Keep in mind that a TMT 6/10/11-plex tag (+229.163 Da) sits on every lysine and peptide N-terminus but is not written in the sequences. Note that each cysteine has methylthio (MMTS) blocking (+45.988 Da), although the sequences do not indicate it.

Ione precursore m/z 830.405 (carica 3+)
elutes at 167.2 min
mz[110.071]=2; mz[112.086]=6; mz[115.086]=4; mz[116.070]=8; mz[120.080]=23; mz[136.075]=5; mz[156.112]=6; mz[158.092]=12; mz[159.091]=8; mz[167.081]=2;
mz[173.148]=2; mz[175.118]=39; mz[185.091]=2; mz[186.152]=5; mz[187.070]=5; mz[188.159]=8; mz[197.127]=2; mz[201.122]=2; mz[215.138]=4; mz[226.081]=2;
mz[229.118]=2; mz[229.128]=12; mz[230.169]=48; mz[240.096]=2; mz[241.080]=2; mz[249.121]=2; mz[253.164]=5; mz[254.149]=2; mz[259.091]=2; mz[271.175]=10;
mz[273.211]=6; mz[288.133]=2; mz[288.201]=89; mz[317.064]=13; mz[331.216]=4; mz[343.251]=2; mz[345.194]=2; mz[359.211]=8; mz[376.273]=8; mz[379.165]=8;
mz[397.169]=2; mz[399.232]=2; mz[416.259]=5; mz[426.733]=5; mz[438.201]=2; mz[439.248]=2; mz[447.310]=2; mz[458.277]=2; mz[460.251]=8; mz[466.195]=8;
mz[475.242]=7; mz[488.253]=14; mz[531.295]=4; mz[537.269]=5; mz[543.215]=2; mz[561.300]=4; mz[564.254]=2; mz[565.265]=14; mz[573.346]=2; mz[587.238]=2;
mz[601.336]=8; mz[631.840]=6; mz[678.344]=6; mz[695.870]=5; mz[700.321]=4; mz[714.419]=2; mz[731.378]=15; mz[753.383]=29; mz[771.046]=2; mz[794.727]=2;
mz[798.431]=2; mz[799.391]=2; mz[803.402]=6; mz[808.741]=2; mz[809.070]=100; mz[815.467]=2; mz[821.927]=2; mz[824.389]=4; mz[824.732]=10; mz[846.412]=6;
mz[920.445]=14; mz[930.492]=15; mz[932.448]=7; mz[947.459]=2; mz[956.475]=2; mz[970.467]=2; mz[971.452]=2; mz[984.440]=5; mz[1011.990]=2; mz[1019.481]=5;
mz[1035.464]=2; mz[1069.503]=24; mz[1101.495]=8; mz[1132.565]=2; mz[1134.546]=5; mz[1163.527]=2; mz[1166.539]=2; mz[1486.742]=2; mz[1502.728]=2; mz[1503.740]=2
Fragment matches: 175.118 (y1); 288.201 (y2); 984.440 (y8); 379.165 (b1); 466.195 (b2); 565.265 (b3); 678.344 (b4); 475.242 (b6^2); 631.840 (b9^2); 695.870 (b10^2); 753.383 (b11^2); 846.412 (b13^2); 970.467 (b15^2); 1101.495 (b17^2); 158.092 (y1-NH3); 271.175 (y2-NH3); 920.445 (y8-CH4SO); 1163.527 (y10-CH4SO); 932.448 (b6-NH3); 1019.481 (b7-NH3); 1132.565 (b8-NH3); 1035.464 (b16-NH3^2); 438.201 (a2); 537.269 (a3); 809.070 (prec-CH4SO^3); 824.389 (prec-H2O^3); 824.732 (prec-NH3^3); 187.070 (int. GE); 201.122 (int. SL); 229.118 (int. DL); 249.121 (int. FT); 112.086 (imm R-NH3); 120.080 (imm F); 230.169 (intact tag)
Matches:
  CSVIRDSLLQDGEFTM[Oxidation]DLR, 0.99
Modifications: oxidation on M16 | Formula: C101[13C]4H174N27[15N]O35S3 | Bonds covered: 12 of 18 | Order not shown by the fragments: R5-D6, S7-L9, G12-E13, F14-T15, M16-D17

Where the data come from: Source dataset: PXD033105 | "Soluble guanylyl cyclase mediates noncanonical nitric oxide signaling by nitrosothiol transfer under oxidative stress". The study's record names Mus musculus and Rattus norvegicus. The digestion used trypsin. Mass spectrometer: Q Exactive HF.